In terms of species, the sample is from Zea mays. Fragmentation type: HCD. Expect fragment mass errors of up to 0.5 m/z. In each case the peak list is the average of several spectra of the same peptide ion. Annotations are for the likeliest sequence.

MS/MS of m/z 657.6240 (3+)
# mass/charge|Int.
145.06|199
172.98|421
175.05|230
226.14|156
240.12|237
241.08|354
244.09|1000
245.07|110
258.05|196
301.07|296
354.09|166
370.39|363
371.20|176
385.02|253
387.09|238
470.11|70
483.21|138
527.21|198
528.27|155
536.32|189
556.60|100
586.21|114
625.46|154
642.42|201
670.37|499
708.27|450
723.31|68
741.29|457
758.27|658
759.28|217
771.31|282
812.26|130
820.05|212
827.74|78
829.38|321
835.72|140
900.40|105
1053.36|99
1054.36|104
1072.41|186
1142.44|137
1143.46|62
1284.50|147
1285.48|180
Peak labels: 145.06 = a2+ | 172.98 = b2+ | 226.14 = y2-H2O+ | 244.09 = y2+ | 301.07 = b3+ | 354.09 = y3-H2O+ | 483.21 = y4-H2O+ | 527.21 = b10-H2O++ | 536.32 = b10++ | 741.29 = y6-NH3+ | 758.27 = y6+ | 759.28 = y6+ isotope | 771.31 = y14++ | 812.26 = y7-NH3+ | 827.74 = y15-NH3++ | 829.38 = y7+ | 835.72 = y15++ | 900.40 = y8+ | 1053.36 = b10-H2O+ | 1054.36 = b10-NH3+ or y10-H2O+ | 1072.41 = y10+ | 1142.44 = b11+ | 1143.46 = b11+ isotope | 1284.50 = y12+
ID: DGQEEKPDGDAAQEEQPK
Confidence in the match: 99%
Modified residues: none; Formula: C79H123N23O36; Share of listed intensity explained: 57%; Bond coverage: 9 of 17